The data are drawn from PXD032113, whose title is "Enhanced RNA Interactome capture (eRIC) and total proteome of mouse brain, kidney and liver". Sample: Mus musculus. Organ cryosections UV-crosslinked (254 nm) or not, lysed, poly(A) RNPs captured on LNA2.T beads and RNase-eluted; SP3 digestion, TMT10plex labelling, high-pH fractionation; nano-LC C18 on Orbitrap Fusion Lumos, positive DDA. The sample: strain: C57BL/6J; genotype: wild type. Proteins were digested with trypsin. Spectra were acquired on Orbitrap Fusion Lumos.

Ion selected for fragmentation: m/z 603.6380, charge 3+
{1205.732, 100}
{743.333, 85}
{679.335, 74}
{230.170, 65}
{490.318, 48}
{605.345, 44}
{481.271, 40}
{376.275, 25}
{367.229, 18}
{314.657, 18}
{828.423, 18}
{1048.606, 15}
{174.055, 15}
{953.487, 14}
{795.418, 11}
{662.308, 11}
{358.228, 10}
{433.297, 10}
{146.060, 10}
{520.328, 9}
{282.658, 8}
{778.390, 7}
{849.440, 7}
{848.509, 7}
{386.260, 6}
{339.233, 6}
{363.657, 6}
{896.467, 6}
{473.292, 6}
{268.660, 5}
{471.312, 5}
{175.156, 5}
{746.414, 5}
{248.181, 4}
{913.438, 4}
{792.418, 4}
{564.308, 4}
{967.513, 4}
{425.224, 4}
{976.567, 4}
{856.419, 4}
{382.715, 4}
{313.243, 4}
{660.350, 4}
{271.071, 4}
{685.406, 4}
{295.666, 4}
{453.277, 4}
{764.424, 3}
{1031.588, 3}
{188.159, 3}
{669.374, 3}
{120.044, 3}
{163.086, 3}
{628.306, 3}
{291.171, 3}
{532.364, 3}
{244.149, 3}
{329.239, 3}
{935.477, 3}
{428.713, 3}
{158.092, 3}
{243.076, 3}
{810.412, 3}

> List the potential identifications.
1. [TMT6plex]-HNM[Oxidation]DIGTW[Trp->Kynurenin]DNK[TMT6plex] (90%)

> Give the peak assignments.
230.170 [intact tag]; 314.657 [b3++]; 339.233 [a1+]; 363.657 [b4-NH3++]; 367.229 [b1+]; 376.275 [y1+]; 428.713 [b5++]; 453.277 [a2+]; 473.292 [y2-NH3+]; 481.271 [b2+]; 490.318 [y2+]; 564.308 [b3-CH4SO+]; 605.345 [y3+]; 628.306 [b3+]; 679.335 [b4-CH4SO+]; 743.333 [b4+]; 778.390 [y4-NH3+]; 792.418 [b5-CH4SO+]; 795.418 [y4+]; 828.423 [a5+]; 849.440 [b6-CH4SO+]; 856.419 [b5+]; 896.467 [y5+]; 913.438 [b6+]; 935.477 [y6-H2O+]; 953.487 [y6+]

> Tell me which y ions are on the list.
y1, y2, y3, y4, y5 and y6.

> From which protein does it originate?
YTH domain-containing family protein 1 (Ythdf1, P59326), residues 267 to 277; it is shared, with other genes numbering 1.